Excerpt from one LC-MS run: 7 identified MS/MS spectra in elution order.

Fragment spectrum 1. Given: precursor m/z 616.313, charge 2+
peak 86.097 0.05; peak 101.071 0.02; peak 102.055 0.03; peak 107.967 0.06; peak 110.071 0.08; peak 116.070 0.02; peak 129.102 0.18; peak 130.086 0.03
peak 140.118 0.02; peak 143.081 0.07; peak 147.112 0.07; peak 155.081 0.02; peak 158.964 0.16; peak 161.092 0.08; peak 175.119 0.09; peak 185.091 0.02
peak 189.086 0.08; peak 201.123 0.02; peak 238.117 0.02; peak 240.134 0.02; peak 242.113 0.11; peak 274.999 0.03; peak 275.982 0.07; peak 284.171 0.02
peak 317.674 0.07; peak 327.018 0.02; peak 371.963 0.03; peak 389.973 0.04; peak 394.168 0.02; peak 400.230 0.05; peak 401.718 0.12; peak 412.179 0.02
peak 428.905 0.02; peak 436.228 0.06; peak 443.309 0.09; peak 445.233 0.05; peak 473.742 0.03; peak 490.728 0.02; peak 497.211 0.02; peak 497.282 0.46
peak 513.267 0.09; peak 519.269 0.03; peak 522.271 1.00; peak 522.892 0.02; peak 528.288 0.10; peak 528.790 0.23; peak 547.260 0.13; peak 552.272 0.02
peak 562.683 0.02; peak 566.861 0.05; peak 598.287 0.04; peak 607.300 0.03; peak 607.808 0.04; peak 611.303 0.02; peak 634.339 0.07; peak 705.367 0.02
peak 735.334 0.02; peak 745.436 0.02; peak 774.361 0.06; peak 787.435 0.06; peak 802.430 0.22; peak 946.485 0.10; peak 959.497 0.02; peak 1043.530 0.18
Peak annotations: 110.071 = immonium H, 155.081 = internal PG, 161.092 = a2, 175.119 = y1, 185.091 = internal SP, 189.086 = b2, 242.113 = internal PGS, 317.674 = y6^2+, 400.230 = y4, 401.718 = y8^2+, 412.179 = b5-H2O, 436.228 = y9-H2O^2+, 445.233 = y9^2+, 473.742 = y10^2+, 497.282 = y5, 513.267 = y11-H2O^2+, 522.271 = y11^2+, 547.260 = internal PGSPAH, 598.287 = b7, 607.300 = precursor-H2O^2+, 607.808 = precursor-H2O^2+ isotope, 634.339 = y6, 735.334 = b8, 802.430 = y8, 946.485 = y10, 1043.530 = y11
Potential peptides:
  STPGSPAHPPGAR, secure, 99%
Formula: C52H82N18O17
Intensity explained: 64%
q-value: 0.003

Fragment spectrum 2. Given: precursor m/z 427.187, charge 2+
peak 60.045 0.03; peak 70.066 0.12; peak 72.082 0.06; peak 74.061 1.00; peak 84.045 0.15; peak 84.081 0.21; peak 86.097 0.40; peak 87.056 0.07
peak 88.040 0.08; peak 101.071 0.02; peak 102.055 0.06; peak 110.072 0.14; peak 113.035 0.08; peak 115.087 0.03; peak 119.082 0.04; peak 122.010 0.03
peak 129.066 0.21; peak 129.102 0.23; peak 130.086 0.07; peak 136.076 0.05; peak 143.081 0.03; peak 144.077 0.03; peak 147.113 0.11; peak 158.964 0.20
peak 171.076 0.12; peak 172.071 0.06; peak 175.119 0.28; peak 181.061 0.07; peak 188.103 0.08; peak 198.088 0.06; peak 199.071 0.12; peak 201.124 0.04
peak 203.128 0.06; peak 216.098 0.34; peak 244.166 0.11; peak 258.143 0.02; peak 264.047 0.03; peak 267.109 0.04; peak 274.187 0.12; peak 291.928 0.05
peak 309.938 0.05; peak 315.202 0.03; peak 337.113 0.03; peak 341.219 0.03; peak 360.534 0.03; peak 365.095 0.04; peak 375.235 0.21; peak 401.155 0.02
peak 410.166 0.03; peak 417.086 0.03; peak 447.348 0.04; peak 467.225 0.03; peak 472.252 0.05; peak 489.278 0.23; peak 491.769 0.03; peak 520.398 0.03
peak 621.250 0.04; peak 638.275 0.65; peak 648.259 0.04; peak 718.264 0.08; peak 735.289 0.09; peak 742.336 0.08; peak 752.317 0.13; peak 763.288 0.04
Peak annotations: 72.082 = immonium V, 74.061 = a1, 87.056 = immonium N, 175.119 = y1, 188.103 = a2, 198.088 = b2-H2O, 199.071 = b2-NH3, 201.124 = internal TV, 216.098 = b2, 264.047 = internal NC[+45.9877], 274.187 = y2, 365.095 = b3, 375.235 = y3, 472.252 = y4-NH3, 489.278 = y4, 621.250 = y5-NH3, 638.275 = y5, 735.289 = y6-NH3, 752.317 = y6
Potential peptides:
  TNC[+45.9877]NTVR, probable, 90%

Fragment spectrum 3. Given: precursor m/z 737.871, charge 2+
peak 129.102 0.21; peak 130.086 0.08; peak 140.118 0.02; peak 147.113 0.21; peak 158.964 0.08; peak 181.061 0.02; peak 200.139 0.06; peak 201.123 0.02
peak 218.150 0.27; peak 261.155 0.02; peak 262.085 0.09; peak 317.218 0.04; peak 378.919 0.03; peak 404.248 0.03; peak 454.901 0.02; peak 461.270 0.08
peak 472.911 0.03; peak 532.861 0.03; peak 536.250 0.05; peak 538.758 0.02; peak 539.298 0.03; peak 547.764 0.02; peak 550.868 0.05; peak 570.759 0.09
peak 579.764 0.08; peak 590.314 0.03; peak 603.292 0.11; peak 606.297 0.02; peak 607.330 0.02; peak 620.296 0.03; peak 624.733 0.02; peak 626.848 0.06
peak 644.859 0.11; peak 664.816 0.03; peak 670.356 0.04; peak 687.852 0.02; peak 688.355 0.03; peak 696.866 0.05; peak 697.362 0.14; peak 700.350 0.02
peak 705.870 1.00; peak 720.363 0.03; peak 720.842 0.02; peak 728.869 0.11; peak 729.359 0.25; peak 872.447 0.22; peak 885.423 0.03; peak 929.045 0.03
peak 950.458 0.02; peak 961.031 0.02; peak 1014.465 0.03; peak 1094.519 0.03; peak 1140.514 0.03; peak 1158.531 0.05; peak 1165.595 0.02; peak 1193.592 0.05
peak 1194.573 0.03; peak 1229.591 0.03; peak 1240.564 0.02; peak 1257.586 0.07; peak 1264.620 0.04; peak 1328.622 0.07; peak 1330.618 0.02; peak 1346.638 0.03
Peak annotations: 129.102 = y1-H2O, 130.086 = y1-NH3, 147.113 = y1, 200.139 = b2, 201.123 = y2-NH3, 218.150 = y2, 620.296 = b11-H2O^2+, 664.816 = b12^2+, 670.356 = b6, 728.869 = precursor-H2O^2+, 729.359 = precursor-NH3^2+, 1229.591 = a11, 1240.564 = b11-NH3, 1257.586 = b11, 1328.622 = b12, 1346.638 = y12
Potential peptides:
  KAEQNVEEESLAK, probable, 90%
Formula: C61H103N17O25
Intensity explained: 33%
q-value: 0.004

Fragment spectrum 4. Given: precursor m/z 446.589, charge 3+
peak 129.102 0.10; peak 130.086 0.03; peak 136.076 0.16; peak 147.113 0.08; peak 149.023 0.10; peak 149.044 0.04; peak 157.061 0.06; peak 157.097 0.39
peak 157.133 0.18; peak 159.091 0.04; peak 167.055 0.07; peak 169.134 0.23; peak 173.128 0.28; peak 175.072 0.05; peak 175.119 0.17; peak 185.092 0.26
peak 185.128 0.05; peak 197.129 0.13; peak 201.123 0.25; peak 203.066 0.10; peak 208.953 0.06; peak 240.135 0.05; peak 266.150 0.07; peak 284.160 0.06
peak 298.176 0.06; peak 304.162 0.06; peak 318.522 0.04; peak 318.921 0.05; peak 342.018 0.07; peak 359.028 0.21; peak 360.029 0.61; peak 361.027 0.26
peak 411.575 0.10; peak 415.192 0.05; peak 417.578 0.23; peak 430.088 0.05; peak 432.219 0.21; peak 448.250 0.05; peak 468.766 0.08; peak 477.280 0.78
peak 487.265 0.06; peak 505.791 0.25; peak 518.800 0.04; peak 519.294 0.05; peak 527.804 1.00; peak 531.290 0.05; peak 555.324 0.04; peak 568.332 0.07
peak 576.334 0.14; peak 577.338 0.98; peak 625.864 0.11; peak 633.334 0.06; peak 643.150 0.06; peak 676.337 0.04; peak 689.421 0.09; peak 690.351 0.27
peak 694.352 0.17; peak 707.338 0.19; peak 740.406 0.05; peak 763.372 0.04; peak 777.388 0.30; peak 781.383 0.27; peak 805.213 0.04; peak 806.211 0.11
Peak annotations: 157.097 = a2, 175.119 = y1, 185.092 = b2, 266.150 = b3-H2O, 284.160 = b3, 298.176 = internal PVT, 417.578 = y11^3+, 468.766 = y8-NH3^2+, 477.280 = y8^2+, 518.800 = y9-H2O^2+, 519.294 = y9-NH3^2+, 527.804 = y9^2+, 568.332 = y10-H2O^2+, 577.338 = y10^2+, 625.864 = y11^2+, 740.406 = y6-NH3
Potential peptides:
  SPVTPVSERPIR, probable, 90%
Formula: C58H100N18O18
Intensity explained: 42%
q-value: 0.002

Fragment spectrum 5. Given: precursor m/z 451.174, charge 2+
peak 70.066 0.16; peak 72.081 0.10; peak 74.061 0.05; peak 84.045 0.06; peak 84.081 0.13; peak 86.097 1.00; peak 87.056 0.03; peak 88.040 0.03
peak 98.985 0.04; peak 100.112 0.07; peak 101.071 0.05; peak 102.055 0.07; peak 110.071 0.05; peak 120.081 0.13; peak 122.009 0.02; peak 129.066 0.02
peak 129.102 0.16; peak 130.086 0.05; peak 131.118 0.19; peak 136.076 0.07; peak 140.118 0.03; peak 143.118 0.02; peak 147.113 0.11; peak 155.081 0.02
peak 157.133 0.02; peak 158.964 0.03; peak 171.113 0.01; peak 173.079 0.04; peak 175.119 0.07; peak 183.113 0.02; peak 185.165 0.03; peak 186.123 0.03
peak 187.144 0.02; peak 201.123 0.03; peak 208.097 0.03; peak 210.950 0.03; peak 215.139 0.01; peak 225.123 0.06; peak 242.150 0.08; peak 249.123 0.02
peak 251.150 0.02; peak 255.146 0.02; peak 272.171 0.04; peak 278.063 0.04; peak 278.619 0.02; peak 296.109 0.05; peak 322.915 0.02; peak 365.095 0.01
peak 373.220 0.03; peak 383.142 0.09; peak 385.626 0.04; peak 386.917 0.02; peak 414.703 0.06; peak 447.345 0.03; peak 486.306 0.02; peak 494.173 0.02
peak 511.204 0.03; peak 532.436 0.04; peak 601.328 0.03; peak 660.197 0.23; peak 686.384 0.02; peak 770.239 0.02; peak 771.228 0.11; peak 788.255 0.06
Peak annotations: 84.045 = immonium Q-NH3, 84.081 = immonium K-NH3, 86.097 = immonium L/I, 101.071 = immonium Q, 129.102 = y1-H2O, 130.086 = y1-NH3, 147.113 = y1, 225.123 = b2-NH3, 242.150 = b2, 278.063 = internal QC[+45.9877], 296.109 = y2, 365.095 = internal C[+45.9877]QS, 383.142 = y3, 385.626 = y6-H2O^2+, 494.173 = y4-NH3, 511.204 = y4, 660.197 = y5, 770.239 = y6-H2O, 771.228 = y6-NH3, 788.255 = y6
Potential peptides:
  LQC[+45.9877]QSC[+45.9877]K, probable, 90%

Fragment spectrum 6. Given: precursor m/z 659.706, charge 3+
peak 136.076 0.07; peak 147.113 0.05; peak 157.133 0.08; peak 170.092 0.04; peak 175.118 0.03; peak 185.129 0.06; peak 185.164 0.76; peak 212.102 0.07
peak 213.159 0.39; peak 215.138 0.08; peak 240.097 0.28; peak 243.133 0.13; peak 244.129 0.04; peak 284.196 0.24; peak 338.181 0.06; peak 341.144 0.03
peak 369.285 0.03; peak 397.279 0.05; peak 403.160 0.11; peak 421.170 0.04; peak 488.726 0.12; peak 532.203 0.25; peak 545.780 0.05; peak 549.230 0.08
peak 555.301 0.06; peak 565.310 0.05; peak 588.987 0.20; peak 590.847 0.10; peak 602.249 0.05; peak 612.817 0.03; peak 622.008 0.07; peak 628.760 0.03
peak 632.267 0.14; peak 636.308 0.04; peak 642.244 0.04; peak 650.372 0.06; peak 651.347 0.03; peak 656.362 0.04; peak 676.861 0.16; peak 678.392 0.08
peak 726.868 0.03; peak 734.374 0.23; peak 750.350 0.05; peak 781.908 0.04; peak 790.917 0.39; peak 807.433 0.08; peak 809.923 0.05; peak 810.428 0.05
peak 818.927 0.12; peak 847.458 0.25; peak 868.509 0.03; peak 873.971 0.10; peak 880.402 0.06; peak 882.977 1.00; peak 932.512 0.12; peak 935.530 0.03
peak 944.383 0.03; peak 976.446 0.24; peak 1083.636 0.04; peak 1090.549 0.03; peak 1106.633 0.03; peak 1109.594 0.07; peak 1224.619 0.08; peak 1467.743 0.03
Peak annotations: 147.113 = y1, 157.133 = internal AL-CO, 185.129 = internal AL, 185.164 = a2, 213.159 = b2, 244.129 = internal DK, 284.196 = b3, 369.285 = a4, 397.279 = b4, 555.301 = y9^2+, 565.310 = y14^3+, 588.987 = y15^3+, 612.817 = y10^2+, 622.008 = y16^3+, 676.861 = y11^2+, 678.392 = y5, 734.374 = y12^2+, 781.908 = y13-H2O^2+, 790.917 = y13^2+, 807.433 = y6, 847.458 = y14^2+, 868.509 = b8, 873.971 = y15-H2O^2+, 882.977 = y15^2+, 932.512 = y16^2+, 935.530 = y7, 1109.594 = y9, 1224.619 = y10, 1467.743 = y12
Potential peptides:
  LVALIDKDSSKEFRVEK, secure, 99%
Formula: C88H149N23O28
Intensity explained: 64%
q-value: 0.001

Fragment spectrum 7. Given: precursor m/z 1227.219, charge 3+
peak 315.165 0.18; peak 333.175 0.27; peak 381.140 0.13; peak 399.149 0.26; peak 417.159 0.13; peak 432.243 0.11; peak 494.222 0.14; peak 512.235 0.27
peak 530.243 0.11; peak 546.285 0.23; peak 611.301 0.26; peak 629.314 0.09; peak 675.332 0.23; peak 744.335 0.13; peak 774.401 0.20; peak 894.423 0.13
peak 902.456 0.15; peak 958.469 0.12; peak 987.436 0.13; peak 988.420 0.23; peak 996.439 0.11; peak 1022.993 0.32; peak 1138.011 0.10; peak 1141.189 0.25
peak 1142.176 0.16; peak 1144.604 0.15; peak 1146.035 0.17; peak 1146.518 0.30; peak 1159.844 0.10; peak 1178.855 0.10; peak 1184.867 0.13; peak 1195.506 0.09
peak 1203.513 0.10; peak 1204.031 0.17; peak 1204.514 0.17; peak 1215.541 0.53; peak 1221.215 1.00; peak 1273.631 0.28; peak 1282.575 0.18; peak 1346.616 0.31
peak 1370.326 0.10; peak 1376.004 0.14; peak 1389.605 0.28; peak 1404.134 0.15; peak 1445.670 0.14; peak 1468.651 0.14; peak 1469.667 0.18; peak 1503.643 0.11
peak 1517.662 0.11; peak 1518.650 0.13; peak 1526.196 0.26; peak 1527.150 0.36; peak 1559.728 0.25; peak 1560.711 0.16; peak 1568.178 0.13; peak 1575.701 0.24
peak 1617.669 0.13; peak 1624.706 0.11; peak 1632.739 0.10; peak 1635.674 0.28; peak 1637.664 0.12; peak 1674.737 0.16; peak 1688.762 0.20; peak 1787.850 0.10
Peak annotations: 315.165 = y3-H2O, 333.175 = y3, 399.149 = b4-H2O, 417.159 = b4, 432.243 = y4, 512.235 = b5-H2O, 530.243 = b5, 546.285 = y5, 611.301 = b6-H2O, 629.314 = b6, 675.332 = y6, 744.335 = b7, 774.401 = y7, 894.423 = y16^2+, 902.456 = y8, 958.469 = y17^2+, 987.436 = b18-H2O^2+, 988.420 = b9, 996.439 = b18^2+, 1022.993 = y18^2+, 1141.189 = y31^3+, 1144.604 = y10, 1146.035 = y20^2+, 1195.506 = b22-NH3^2+, 1204.031 = b22^2+, 1221.215 = precursor-H2O^3+, 1273.631 = y11, 1282.575 = y23^2+, 1346.616 = y24^2+, 1389.605 = b13, 1404.134 = y25^2+, 1445.670 = y13, 1468.651 = y26^2+, 1503.643 = b14-NH3, 1517.662 = y27-NH3^2+, 1526.196 = y27^2+, 1559.728 = y14, 1575.701 = y28^2+, 1617.669 = b15-H2O, 1624.706 = b29^2+, 1635.674 = b15, 1688.762 = y15, 1787.850 = y16
Potential peptides:
  EEGTLVDEDKGTDMDEKVENGDENKQVENVEGK, secure, 99%
Formula: C148H239N41O66S
Intensity explained: 71%
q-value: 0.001

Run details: Sampled organism(s): Arabidopsis thaliana. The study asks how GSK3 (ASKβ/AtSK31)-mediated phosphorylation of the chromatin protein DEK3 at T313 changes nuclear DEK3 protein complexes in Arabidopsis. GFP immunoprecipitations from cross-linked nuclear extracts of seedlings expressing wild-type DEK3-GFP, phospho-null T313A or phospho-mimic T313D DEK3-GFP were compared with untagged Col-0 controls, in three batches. Experimental condition: material: seedling nuclei; time: 10 days old; genotype: DEK3 T313D-GFP (phospho-mimic); treatment: GFP immunoprecipitation; extract: anti-GFP pull-down of cross-linked nuclear extract. Digestion was done with trypsin. Run on Q Exactive, fragmented with HCD.